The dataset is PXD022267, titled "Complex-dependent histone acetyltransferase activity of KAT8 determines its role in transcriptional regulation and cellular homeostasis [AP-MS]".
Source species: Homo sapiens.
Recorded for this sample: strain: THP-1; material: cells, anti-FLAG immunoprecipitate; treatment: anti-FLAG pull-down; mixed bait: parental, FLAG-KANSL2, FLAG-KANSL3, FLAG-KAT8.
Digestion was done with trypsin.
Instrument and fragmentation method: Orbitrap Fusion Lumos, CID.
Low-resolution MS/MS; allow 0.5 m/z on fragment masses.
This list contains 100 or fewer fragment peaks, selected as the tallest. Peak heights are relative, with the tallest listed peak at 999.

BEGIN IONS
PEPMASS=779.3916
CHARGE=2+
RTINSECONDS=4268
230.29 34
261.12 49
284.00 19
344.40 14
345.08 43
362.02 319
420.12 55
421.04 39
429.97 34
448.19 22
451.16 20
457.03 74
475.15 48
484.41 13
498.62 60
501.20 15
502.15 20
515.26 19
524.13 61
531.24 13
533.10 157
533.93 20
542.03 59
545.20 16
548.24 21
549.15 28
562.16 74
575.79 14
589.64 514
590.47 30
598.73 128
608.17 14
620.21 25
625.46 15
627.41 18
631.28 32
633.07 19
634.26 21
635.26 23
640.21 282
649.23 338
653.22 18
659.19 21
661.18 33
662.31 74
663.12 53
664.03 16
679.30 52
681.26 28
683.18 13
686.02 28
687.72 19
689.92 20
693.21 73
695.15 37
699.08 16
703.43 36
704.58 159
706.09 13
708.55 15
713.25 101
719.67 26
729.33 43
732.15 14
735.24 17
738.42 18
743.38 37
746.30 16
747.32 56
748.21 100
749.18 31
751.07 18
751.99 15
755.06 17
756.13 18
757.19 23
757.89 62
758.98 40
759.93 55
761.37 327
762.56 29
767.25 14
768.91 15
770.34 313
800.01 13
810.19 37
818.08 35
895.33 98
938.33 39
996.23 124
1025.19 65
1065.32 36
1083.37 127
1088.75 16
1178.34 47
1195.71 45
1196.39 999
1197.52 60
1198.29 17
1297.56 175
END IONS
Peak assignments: {"261.12": "y2", "362.02": "y3", "420.12": "b1", "457.03": "y4-H2O", "475.15": "y4", "533.10": "b2", "533.93": "b2 13C", "562.16": "y5", "620.21": "b3", "748.21": "b4", "749.18": "b4 13C", "770.34": "precursor-H2O++", "810.19": "y7", "895.33": "b5", "938.33": "y8", "996.23": "b6", "1025.19": "y9", "1065.32": "b7-H2O", "1083.37": "b7", "1178.34": "b8-H2O", "1196.39": "b8", "1197.52": "b8 13C", "1297.56": "b9"}
Candidate: (tmtpro)-DLSQM(ox)TSITQN (very high)
Modified residues: a TMTpro tag on the N-terminus and oxidation on M5
Chemical formula: C57[13C]7H109N15[15N]2O25S
Calculated mass: 1556.7677 Da
Intensity explained: 45%
Cleavages seen: 9 of 10
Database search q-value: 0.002
Protein: Histone acetyltransferase KAT8 (KAT8, Q9H7Z6)
Order not shown by the fragments: Q10-N11